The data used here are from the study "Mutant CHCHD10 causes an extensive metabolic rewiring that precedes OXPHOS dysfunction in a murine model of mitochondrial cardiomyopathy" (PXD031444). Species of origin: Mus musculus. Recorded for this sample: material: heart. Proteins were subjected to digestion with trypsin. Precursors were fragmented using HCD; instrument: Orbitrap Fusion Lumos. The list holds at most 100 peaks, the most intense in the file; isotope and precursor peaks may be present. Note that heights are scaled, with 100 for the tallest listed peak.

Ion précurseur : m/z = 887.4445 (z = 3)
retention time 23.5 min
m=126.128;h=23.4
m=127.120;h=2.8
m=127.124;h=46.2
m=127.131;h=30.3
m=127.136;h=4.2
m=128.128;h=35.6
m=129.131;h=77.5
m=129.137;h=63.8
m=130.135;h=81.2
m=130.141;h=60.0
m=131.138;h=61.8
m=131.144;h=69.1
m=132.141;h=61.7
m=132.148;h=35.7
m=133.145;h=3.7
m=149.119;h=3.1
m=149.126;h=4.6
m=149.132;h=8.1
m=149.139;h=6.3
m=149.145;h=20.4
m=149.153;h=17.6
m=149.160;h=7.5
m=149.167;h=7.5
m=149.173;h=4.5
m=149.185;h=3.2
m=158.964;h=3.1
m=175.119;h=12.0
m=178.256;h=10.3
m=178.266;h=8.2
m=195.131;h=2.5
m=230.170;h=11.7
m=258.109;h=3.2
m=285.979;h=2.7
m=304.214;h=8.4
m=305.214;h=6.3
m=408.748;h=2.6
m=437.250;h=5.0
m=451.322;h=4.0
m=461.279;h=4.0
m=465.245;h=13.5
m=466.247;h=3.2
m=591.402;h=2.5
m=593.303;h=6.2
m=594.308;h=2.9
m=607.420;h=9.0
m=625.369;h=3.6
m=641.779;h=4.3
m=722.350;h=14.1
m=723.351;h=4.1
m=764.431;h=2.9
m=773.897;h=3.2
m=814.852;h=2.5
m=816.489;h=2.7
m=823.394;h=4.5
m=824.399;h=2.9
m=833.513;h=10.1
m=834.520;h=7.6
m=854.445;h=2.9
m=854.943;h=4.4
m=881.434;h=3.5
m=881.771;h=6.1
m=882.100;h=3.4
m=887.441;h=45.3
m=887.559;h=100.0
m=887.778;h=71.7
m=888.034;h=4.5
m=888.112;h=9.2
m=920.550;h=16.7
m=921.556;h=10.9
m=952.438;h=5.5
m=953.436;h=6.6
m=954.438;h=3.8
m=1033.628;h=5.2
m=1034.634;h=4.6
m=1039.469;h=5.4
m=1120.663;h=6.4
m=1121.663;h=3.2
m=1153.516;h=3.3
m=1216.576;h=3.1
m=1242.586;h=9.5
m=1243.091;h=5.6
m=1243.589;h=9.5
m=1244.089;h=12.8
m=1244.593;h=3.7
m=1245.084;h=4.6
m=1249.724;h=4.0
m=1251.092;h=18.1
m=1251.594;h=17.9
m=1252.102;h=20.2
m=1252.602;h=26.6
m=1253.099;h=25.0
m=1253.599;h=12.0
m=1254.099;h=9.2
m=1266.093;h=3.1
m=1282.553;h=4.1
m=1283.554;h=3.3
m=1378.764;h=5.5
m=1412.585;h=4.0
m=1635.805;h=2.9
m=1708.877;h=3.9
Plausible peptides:
- (tmtpro)-C(cam)QETESNEEQSISPEK(tmtpro)R at M+1, medium, 80%
- (tmtpro)-C(cam)QETESNEEQ(deam)SISPEK(tmtpro)R, very low, 10%
Source protein: A-kinase anchor protein 12 (Akap12, Q9WTQ5)
Protein's organism: Mus musculus
Measured neutral mass: 2659.312 Da (M+1 peak)
Matched peaks (first sequence): 175.119 = y(1), 607.420 = y(2), 304.214 = y(2)^2+, 833.513 = y(4), 920.550 = y(5), 1033.628 = y(6), 1120.663 = y(7), 854.445 = y(12)^2+, 465.245 = b(1), 593.303 = b(2), 722.350 = b(3), 823.394 = b(4), 952.438 = b(5), 1039.469 = b(6), 1153.516 = b(7), 1282.553 = b(8), 816.489 = y(4)-NH3, 408.748 = y(4)-NH3^2+, 437.250 = a(1), 881.434 = prec-NH3^3+, 305.214 = intact tag, 126.128 = reporter ion, 127.120 = reporter ion, 127.124 = reporter ion, 127.131 = reporter ion, 127.136 = reporter ion, 128.128 = reporter ion, 129.131 = reporter ion, 129.137 = reporter ion, 130.135 = reporter ion, 130.141 = reporter ion, 131.138 = reporter ion, 131.144 = reporter ion, 132.141 = reporter ion, 132.148 = reporter ion, 133.145 = reporter ion, 466.247 = b(1) 13C, 594.308 = b(2) 13C, 723.351 = b(3) 13C, 824.399 = b(4) 13C, 834.520 = y(4) 13C, 854.943 = y(12)^2+ 13C, 881.771 = prec-NH3^3+ 13C, 882.100 = prec-NH3^3+ 13C2, 921.556 = y(5) 13C, 953.436 = b(5) 13C, 954.438 = b(5) 13C2, 1034.634 = y(6) 13C, 1121.663 = y(7) 13C, 1283.554 = b(8) 13C